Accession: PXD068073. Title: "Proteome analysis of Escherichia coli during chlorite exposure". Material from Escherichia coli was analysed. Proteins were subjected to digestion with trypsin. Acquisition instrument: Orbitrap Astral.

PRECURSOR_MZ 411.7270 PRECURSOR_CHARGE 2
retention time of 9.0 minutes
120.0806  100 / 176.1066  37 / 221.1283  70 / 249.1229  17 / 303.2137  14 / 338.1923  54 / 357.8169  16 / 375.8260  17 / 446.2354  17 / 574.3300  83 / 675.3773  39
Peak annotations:
303.2137: y2 +RK
574.3300: y5 +GVD
675.3773: y6 +T
338.1923: y6 2+
249.1229: b2 +FT
221.1283: a2
120.0806: imm. F
Hits:
* FTGVDRK (0.95)
Modified residues: none | Calculated monoisotopic mass: 821.4396 Da | Bond coverage: 3 of 6 | Protein: Small ribosomal subunit protein bS1 (rpsA, P0AG69) | Neutral mass: 821.439 Da | Residues the ladder does not order: G3-D5, R6-K7